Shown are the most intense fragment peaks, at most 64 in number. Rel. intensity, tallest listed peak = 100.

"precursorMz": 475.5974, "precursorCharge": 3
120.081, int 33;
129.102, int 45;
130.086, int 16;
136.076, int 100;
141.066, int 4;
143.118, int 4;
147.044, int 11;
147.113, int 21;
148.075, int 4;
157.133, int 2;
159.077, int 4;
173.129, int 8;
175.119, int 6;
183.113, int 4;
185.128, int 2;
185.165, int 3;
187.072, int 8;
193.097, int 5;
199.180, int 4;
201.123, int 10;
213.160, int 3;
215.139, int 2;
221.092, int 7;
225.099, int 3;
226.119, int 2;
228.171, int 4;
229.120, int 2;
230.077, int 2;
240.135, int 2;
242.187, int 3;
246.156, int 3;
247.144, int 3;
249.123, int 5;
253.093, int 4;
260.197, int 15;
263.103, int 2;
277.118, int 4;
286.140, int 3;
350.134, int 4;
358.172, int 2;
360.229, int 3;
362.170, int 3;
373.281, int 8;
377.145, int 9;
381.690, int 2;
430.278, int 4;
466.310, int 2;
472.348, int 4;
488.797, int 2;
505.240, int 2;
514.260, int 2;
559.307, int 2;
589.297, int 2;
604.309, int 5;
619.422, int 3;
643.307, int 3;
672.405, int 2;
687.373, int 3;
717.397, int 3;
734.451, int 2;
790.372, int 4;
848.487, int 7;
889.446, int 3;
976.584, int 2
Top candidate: YGEVKNDFVLLK - 0.99
Molecular formula: C67H105N15O19 | Precursor error: -0.5 ppm | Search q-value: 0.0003 | Measured neutral mass: 1423.770 Da | Residues the ladder does not order: Y1-G2
Fragment ions:
120.081, int 33 imm(F);
129.102, int 45 y1-H2O;
130.086, int 16 y1-NH3;
136.076, int 100 imm(Y);
141.066, int 4 unknown;
143.118, int 4 unknown;
147.044, int 11 unknown;
147.113, int 21 y1;
148.075, int 4 unknown;
157.133, int 2 unknown;
159.077, int 4 int(GE-CO);
173.129, int 8 unknown;
175.119, int 6 unknown;
183.113, int 4 unknown;
185.128, int 2 unknown;
185.165, int 3 int(VL-CO);
187.072, int 8 int(GE);
193.097, int 5 a2;
199.180, int 4 unknown;
201.123, int 10 int(EV-CO);
213.160, int 3 int(VL);
215.139, int 2 unknown;
221.092, int 7 b2;
225.099, int 3 unknown;
226.119, int 2 unknown;
228.171, int 4 int(VK);
229.120, int 2 int(EV);
230.077, int 2 int(ND);
240.135, int 2 unknown;
242.187, int 3 y2-H2O;
246.156, int 3 unknown;
247.144, int 3 int(FV);
249.123, int 5 unknown;
253.093, int 4 unknown;
260.197, int 15 y2;
263.103, int 2 int(DF);
277.118, int 4 unknown;
286.140, int 3 int(GEV);
350.134, int 4 b3;
358.172, int 2 int(KND);
360.229, int 3 int(FVL);
362.170, int 3 int(DFV);
373.281, int 8 y3;
377.145, int 9 int(NDF);
381.690, int 2 unknown;
430.278, int 4 unknown;
466.310, int 2 unknown;
472.348, int 4 y4;
488.797, int 2 y8++;
505.240, int 2 int(KNDF);
514.260, int 2 unknown;
559.307, int 2 unknown;
589.297, int 2 unknown;
604.309, int 5 unknown;
619.422, int 3 y5;
643.307, int 3 unknown;
672.405, int 2 unknown;
687.373, int 3 unknown;
717.397, int 3 unknown;
734.451, int 2 y6;
790.372, int 4 unknown;
848.487, int 7 y7;
889.446, int 3 unknown;
976.584, int 2 y8

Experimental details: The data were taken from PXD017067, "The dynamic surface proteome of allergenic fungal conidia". Sample details: organism: Alternaria alternata; material: resting conidia. Digestion of the proteins employed trypsin. Which instrument? Q Exactive.